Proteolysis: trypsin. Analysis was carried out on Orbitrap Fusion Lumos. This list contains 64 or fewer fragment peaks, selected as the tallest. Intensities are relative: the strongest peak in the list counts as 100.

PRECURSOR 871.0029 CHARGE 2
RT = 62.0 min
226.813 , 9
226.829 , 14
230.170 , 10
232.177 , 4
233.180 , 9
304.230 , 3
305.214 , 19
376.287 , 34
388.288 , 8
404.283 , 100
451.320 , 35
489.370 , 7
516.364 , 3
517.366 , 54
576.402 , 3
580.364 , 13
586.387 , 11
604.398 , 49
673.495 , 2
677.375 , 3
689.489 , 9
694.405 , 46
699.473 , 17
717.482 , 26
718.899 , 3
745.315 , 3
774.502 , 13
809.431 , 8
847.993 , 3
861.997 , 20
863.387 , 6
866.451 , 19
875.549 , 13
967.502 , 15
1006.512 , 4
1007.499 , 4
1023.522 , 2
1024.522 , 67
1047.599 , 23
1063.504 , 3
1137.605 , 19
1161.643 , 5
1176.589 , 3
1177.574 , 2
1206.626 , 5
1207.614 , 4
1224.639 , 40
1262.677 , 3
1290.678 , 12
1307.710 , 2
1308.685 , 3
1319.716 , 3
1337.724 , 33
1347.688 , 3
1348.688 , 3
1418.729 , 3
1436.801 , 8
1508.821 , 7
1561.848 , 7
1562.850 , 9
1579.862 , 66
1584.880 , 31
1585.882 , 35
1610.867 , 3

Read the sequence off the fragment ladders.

The precursor is at m/z 871.0029, its charge is 2+, and its neutral mass is 1739.991 Da.

y series, C-terminal end first, starting from the mass of water plus a proton (19.018):
y1 451.320: +432.302 = K(+304.21)
y2 580.364: +129.044 = E
y3 694.405: +114.041 = N
y4 809.431: +115.026 = D
y5 866.451: +57.020 = G
y6 967.502: +101.051 = T
y7 1024.522: +57.020 = G
y8 1137.605: +113.083 = L/I
y9 1224.639: +87.034 = S
y10 1337.724: +113.085 = L/I
The gap from the last y ion to the whole peptide (MH+) is 403.27, which corresponds to V with the terminal +304.21

b ladder (N-terminus first), start = proton (1.007):
b1 404.283: +403.276 = V with the terminal +304.21
b2 517.366: +113.083 = L/I
b3 604.398: +87.032 = S
b4 717.482: +113.084 = L/I
b5 774.502: +57.020 = G
b6 875.549: +101.047 = T
b8 1047.599: +172.050 = a gap, perhaps D + G
b9 1161.643: +114.044 = N
b10 1290.678: +129.035 = E
Interval from the last b ion to the full peptide (MH+ less H2O): 432.31 = K(+304.21)

The peptide that matches is (tmtpro)-VISIGTGDNEK(tmtpro), with a calculated mass of 1739.991 Da. The masses do not tell L from I, so that choice is not read from the ladders.

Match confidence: firm
Explained peaks:
m/z 404.28: b1
m/z 1024.52: y7
m/z 517.37: b2
m/z 604.40: b3
m/z 694.41: y3
m/z 1224.64: y9
m/z 451.32: y1
m/z 376.29: a1
m/z 1337.72: y10
m/z 717.48: b4
m/z 1047.60: b8
m/z 862.00: prec-H2O(2+)
m/z 1137.61: y8
m/z 866.45: y5
m/z 305.21: cleaved tag
m/z 699.47: b4-H2O
m/z 967.50: y6
m/z 875.55: b6
m/z 774.50: b5
m/z 580.36: y2
m/z 1290.68: b10
m/z 586.39: b3-H2O
m/z 689.49: a4
m/z 809.43: y4
m/z 489.37: a2
m/z 1161.64: b9
m/z 1206.63: y9-H2O
m/z 1006.51: y7-H2O
m/z 1007.50: y7-NH3
m/z 1207.61: y9-NH3
m/z 576.40: a3
m/z 677.38: y3-NH3
m/z 1319.72: y10-H2O